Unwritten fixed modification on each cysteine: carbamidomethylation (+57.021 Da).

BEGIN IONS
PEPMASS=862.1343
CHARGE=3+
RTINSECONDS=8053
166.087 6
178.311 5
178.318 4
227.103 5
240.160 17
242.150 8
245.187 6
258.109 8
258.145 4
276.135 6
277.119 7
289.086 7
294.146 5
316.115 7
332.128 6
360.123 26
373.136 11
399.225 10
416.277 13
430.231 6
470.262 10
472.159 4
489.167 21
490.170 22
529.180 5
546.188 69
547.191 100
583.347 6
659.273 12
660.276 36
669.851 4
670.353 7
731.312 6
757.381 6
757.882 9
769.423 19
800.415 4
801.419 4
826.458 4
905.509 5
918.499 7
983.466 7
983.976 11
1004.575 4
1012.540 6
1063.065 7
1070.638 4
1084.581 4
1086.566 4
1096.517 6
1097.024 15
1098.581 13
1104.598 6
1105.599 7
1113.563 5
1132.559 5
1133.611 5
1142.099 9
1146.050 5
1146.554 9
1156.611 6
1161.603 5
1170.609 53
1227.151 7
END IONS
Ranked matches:
#1 SRSLPEVPETIELEVRTSTASGLL: 99%
Mods: none; Elemental formula: C111H190N30O40; Share of listed intensity explained: 22%; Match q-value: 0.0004; From protein: Basement membrane-specific heparan sulfate proteoglycan core protein (HSPG2, P98160); Location: 4220-4243; Stretches of unproven order: S1-E6, P8-E12, T17-S18
Explained peaks:
y2	245.187
int(SGL)	258.145
b12++	669.851
b6	670.353
b7	769.423
y9	905.509
b16++	918.499
y10	1004.575
b18++	1012.540
b19++	1063.065
b20++	1098.581
y11	1133.611
b21++	1142.099
b22-H2O++	1161.603
b22++	1170.609
b23++	1227.151

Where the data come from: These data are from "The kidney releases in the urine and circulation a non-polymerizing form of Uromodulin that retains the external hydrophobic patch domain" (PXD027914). Taxon: Homo sapiens. Digestion protease: chymotrypsin. Fragment ions were generated by HCD.